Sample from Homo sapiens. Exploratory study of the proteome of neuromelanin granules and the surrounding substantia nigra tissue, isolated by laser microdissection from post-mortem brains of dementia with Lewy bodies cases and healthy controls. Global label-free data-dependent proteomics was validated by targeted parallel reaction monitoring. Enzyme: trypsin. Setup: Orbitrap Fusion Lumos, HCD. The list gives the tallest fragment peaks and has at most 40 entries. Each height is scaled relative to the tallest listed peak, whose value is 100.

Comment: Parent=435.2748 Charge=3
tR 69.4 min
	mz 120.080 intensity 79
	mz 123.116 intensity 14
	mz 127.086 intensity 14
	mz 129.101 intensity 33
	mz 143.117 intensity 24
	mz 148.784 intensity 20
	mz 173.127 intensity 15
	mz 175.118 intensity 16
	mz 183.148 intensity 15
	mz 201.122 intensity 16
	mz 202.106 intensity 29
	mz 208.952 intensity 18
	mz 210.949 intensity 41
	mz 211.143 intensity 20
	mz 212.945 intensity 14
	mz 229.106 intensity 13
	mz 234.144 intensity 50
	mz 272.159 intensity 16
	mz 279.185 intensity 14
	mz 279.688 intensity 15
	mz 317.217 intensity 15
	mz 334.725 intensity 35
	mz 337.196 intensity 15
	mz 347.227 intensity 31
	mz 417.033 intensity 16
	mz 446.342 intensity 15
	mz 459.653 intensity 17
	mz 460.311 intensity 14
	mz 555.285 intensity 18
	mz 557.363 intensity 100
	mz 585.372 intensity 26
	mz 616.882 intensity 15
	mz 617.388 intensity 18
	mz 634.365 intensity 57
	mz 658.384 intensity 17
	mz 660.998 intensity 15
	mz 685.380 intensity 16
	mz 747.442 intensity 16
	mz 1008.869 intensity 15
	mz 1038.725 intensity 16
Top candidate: AGVHIK[+27.9949]LPLLSK
Probability: 90%
Error: +0.2 ppm
Intensity explained: 36%
Bond coverage: 6 of 11
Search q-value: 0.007
Source protein: Creatine kinase U-type, mitochondrial (CKMT1A, P12532)
Position in protein: 326-337
Observed mass: 1302.803 Da
Residues whose order the peaks leave open: G2-K6, S11-K12
Ion assignments:
234.144  y2
347.227  y3
460.311  y4
557.363  y5
279.185  y5²⁺
616.882  y11²⁺
634.365  b6
747.442  b7
129.101  y1-H2O
617.388  y11²⁺ M+1